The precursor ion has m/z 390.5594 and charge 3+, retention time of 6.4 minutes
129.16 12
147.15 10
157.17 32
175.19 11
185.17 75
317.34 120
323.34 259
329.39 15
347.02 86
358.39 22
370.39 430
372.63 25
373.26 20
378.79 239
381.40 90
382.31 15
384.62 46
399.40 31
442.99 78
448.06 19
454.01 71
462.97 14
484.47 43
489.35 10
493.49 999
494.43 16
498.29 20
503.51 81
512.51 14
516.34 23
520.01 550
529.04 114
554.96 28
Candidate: LATSSNPRPVK
ID confidence: very likely
Elemental formula: C50H88N16O16
Calculated mass: 1168.6564 Da
Error: -0.0 ppm
Bond coverage: 4 of 10
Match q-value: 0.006
Neutral mass: 1168.656 Da
Fragment annotation: y7++ (399.40); y8++ (442.99); y9++ (493.49); y10++ (529.04); b2 (185.17); b4 (373.26); y9-H2O+++ (323.34); y10-H2O++ (520.01); b10-H2O++ (503.51); a2 (157.17); prec-H2O+++ (384.62)

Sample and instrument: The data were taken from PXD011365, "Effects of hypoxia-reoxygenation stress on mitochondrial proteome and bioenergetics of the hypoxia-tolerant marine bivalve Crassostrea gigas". Source organism: Magallana gigas. Sample details: material: gill mitochondria. Proteolysis: trypsin. The spectra were recorded with CID fragmentation. Fragment masses are of low resolution, good to about 0.5 m/z.